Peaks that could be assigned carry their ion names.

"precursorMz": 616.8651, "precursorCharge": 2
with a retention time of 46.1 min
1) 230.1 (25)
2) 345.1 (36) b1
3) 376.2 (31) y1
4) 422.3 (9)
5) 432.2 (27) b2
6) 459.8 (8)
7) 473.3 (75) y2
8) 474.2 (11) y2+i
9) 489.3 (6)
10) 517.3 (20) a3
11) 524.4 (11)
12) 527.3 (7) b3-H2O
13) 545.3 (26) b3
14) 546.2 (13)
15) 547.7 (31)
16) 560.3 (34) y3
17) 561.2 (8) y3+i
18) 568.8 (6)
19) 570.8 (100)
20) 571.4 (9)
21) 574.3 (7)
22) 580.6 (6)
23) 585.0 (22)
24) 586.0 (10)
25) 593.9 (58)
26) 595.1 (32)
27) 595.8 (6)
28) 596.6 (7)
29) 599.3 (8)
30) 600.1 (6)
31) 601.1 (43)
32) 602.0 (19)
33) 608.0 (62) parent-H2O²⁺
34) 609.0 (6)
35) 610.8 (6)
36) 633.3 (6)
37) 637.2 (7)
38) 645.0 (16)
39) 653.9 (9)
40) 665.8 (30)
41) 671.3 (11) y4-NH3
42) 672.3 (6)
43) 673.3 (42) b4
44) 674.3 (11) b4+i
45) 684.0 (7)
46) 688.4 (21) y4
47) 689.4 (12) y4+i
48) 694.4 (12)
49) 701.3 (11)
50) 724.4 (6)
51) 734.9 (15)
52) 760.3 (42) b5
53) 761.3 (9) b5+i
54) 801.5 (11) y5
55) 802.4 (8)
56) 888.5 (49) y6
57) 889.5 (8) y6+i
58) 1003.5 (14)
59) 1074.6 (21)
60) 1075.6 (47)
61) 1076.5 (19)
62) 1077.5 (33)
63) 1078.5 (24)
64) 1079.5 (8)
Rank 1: [TMT6plex]-DSIQSPK[TMT6plex] [0.99]
Formula: C48[13C]8H95N11[15N]2O17; Mass error: -1.7 ppm; Share of listed intensity explained: 42%; Bonds covered: 6 of 6; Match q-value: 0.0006; From protein: Rab11 family-interacting protein 5 (Rab11fip5, Q8R361); Location: 292-298; Protein's organism: Mus musculus; Measured neutral mass: 1231.716 Da

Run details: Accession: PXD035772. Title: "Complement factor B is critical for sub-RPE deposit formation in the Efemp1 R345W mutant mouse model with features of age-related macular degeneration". The sample material stems from Mus musculus. The digesting enzyme was trypsin. Peptides were fragmented with CID and the spectra were recorded on Orbitrap Fusion Lumos. Fragment tolerance: 0.5 m/z.